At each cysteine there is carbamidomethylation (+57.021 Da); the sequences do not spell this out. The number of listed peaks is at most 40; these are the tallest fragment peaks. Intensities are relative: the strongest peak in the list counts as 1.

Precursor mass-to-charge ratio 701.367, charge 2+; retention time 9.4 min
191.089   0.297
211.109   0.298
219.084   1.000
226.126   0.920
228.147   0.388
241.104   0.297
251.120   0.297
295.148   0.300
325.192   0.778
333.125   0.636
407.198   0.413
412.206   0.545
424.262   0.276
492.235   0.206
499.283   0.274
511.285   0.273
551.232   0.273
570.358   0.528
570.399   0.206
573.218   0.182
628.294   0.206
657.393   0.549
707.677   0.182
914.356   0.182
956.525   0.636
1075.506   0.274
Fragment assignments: 570.358: y5, 657.393: y6 +S, 956.525: y9 +GEI, 219.084: b2 +M(ox)A, 333.125: b3 +N, 191.089: a2, 325.192: int PQV, 424.262: int PQVV
Peptide candidates:
1. M(ox)ANLGEISPQVVK 90%
Modified residues: oxidation on M1 | Elemental formula: C60H104N16O20S | Monoisotopic mass: 1400.7334 Da | Explained intensity: 45% | Taxon: Helicobacter pylori

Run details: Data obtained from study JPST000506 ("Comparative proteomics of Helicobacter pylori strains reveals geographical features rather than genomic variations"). Sample conditions: organism: Helicobacter pylori. Proteolytic enzyme: trypsin.